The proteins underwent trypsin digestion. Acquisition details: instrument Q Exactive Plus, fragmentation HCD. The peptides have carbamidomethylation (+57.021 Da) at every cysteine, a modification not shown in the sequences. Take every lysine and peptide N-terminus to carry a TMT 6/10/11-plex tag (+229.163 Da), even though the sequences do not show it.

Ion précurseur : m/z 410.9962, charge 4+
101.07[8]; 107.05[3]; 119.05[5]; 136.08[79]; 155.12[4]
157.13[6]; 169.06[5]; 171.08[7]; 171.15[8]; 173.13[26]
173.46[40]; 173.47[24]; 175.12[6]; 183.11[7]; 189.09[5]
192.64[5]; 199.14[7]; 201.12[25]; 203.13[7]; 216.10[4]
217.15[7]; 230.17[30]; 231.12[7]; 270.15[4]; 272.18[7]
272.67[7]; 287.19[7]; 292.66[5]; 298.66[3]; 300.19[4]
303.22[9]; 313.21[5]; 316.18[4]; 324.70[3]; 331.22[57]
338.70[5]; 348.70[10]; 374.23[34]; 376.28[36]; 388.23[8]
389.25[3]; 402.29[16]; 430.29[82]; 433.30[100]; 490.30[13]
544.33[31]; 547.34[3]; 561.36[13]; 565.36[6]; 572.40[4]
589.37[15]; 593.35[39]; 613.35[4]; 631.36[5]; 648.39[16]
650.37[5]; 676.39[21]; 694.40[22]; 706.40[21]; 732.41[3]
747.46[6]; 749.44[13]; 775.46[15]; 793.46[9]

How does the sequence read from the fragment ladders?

With m/z 410.9962 and charge 4+, the precursor has a neutral mass of 1639.956 Da.

y series (read from the C-terminus; start 19.018, water plus a proton):
y1 376.28: +357.26 = K(+229.16)
y2 433.30: +57.02 = G
y3 561.36: +128.06 = Q
y4 648.39: +87.03 = S
y5 749.44: +101.05 = T
Mass difference, last y ion to MH+: 891.52 = residues left unassigned

Take a proton (1.007) as the start and read the b series from the N-terminus:
b1 331.22: +330.21 = T with the terminal +229.16
b2 430.29: +99.07 = V
b3 593.35: +163.06 = Y
b4 694.40: +101.05 = T
b5 793.46: +99.06 = V

Between the cleavages of b 793.46 and y 749.44, by the precursor mass: 99.07 = V

The matched peptide is TVYTVVTSQGK, calculated mass 1639.955 Da.

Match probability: 0.99
Peak labels:
  433.30 y2
  430.29 b2
  136.08 imm Y
  331.22 b1
  593.35 b3
  376.28 y1
  544.33 y3-NH3
  230.17 whole tag
  173.13 int TV-CO
  201.12 int TV
  694.40 b4
  676.39 b4-H2O
  648.39 y4
  402.29 a2
  775.46 b5-H2O
  749.44 y5
  561.36 y3
  793.46 b5
  303.22 a1
  171.15 int VV-CO
  101.07 imm Q
  272.67 y3-NH3^2
  217.15 y2^2
  183.11 int TV-H2O
  199.14 int VV
  171.08 int TS-H2O
  565.36 a3
  631.36 y4-NH3
  189.09 int TS
  316.18 y4-NH3^2
  216.10 int SQ
  300.19 int TVV
  324.70 y4^2
  732.41 y5-NH3